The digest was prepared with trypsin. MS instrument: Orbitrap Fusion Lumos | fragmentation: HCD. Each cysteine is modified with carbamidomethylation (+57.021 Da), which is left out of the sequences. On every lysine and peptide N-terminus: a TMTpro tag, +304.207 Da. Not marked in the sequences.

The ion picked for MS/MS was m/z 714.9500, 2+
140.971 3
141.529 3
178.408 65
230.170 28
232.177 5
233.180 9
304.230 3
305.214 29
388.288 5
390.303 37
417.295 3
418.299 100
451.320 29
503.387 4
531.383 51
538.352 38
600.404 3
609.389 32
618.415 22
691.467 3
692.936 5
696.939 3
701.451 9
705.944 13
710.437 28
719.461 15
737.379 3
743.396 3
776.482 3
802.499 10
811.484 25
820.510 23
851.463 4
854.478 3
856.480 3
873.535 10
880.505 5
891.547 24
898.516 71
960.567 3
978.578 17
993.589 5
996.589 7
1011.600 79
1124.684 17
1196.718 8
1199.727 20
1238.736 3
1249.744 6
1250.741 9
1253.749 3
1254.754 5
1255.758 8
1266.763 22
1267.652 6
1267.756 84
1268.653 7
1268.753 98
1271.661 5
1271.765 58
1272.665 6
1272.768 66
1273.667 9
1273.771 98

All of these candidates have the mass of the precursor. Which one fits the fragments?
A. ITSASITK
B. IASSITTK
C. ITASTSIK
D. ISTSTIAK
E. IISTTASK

Answer: E
Ion matches (b and y): 4 for A, 5 for B, 4 for C, 4 for D and 14 for E.

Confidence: firm, 99%
Annotation:
451.32 → y1
538.35 → y2
609.39 → y3
710.44 → y4
811.48 → y5
898.52 → y6
1011.60 → y7
418.30 → b1
531.38 → b2
618.42 → b3
719.46 → b4
820.51 → b5
891.55 → b6
978.58 → b7
880.51 → y6-H2O
993.59 → y7-H2O
600.40 → b3-H2O
701.45 → b4-H2O
802.50 → b5-H2O
873.54 → b6-H2O
960.57 → b7-H2O
390.30 → a1
503.39 → a2
691.47 → a4
705.94 → precursor-H2O^2
305.21 → intact tag